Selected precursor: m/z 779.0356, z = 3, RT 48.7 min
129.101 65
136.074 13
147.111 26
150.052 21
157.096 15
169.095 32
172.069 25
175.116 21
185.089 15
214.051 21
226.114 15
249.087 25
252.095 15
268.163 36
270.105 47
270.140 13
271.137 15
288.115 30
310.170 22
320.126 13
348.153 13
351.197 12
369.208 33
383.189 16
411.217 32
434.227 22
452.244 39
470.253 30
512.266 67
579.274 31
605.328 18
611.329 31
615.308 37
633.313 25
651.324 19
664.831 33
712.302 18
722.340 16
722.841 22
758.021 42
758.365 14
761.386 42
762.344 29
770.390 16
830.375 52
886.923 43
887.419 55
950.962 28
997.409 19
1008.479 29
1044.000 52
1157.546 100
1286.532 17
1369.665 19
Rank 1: TM(ox)ADKLTDDQITEYRESFR
Assignment confidence: 90%
Could also be: nothing close
Modified residues: oxidation on M2; Chemical formula: C98H155N27O37S; Precursor mass error: +2.2 ppm; Backbone bonds with an ion: 8 of 18; Neutral mass: 2334.085 Da; Residues whose order the peaks leave open: T1-M2, T7-D8, Q10-F18
Marked peaks: 175.116 is y1, 664.831 is y10^2+, 722.340 is y11^2+, 830.375 is y13^2+, 886.923 is y14^2+, 950.962 is y15^2+, 1008.479 is y16^2+, 1044.000 is y17^2+, 249.087 is b2, 320.126 is b3, 185.089 is b2-CH4SO, 136.074 is imm(Y), 722.841 is y11^2+ isotope, 887.419 is y14^2+ isotope

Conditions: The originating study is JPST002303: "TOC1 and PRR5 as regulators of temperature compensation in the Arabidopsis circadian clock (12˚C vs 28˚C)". The sample was prepared from Arabidopsis thaliana. Proteolysis was carried out with trypsin. Instrument and fragmentation method: Orbitrap Exploris 480, HCD.